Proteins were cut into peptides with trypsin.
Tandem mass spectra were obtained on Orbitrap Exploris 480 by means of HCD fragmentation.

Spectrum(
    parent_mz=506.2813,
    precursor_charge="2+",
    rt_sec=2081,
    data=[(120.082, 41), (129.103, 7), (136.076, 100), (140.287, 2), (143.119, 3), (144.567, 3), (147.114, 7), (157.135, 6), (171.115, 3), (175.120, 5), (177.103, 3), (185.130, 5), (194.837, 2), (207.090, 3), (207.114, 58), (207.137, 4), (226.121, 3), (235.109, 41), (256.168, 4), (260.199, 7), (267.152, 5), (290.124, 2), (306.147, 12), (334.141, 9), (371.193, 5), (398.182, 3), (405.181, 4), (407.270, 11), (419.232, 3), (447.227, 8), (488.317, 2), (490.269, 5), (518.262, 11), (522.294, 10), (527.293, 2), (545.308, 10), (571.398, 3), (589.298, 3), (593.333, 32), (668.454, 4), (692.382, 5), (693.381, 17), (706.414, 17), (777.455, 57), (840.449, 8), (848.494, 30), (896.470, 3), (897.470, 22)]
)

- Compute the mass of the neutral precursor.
  1010.548 Da, from (m/z − 1.00728) × 2.

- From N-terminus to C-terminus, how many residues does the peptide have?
  It contains 9 residues.

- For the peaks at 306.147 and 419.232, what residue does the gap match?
  gap=113.085; residue=leucine or isoleucine (L/I); residue mass=113.084

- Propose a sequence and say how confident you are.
  YAAIADFLK, probability 0.99

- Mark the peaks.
  120.082  immonium F
129.103  y1-H2O
136.076  immonium Y
147.114  y1
157.135  int. AI-CO
185.130  int. AI
207.114  a2
235.109  b2
256.168  int. AAI
260.199  y2
306.147  b3
334.141  int. ADF
371.193  int. AIAD
407.270  y3
419.232  b4
447.227  int. IADF
490.269  b5
522.294  y4
593.333  y5
706.414  y6
777.455  y7
848.494  y8